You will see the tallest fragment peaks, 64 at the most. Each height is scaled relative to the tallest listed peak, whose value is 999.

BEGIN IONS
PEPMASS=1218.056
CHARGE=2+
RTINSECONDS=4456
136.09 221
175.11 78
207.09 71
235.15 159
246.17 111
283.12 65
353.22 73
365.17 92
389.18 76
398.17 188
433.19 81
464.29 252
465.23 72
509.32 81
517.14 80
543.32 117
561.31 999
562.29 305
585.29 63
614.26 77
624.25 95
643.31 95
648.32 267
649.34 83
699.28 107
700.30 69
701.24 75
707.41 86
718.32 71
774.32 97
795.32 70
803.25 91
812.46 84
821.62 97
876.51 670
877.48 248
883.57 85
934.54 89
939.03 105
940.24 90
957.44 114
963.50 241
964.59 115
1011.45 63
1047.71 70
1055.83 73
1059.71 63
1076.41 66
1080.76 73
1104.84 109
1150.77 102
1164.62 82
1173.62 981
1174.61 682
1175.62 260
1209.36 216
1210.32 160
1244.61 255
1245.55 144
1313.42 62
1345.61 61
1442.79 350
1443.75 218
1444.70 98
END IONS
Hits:
1. YAYFNGCSSPTAPLSPMSPPGYK [almost certain, 99%]
PTMs: none; Chemical formula: C111H159N25O33S2; Monoisotopic mass: 2434.0974 Da; Matched intensity: 63%; Organism: Mus musculus; Precursor neutral mass: 2434.097 Da
Peak labels:
464.29: y4
561.31: y5
648.32: y6
876.51: y8
963.50: y9
1173.62: y11
1244.61: y12
1345.61: y13
1442.79: y14
235.15: b2
398.17: b3
543.32: y5-H2O
699.28: b6-NH3
207.09: a2
1209.36: precursor-H2O++
465.23: y4 iso1
562.29: y5 iso1
649.34: y6 iso1
877.48: y8 iso1
964.59: y9 iso1
1174.61: y11 iso1
1443.75: y14 iso1

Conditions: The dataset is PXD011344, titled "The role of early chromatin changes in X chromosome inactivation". In terms of species, the sample is from Mus musculus. Nuclear extracts, anti-FLAG M2 magnetic bead IP, on-bead trypsin/LysC digestion, C18 StageTip desalting; nano-LC on 50 cm C18 column, 100 min gradient, Orbitrap Fusion with HCD fragmentation and ion trap MS2; label-free quantification. Conditions of this sample: strain: TX1072 female embryonic stem cell line or derived clone; material: embryonic stem cell nuclear extract; extract: anti-FLAG immunoprecipitation, on-bead digest. The sample was digested using trypsin. Instrument: Orbitrap Fusion (fragmentation by HCD). Fragments were measured at unit resolution, so match them within 0.5 m/z.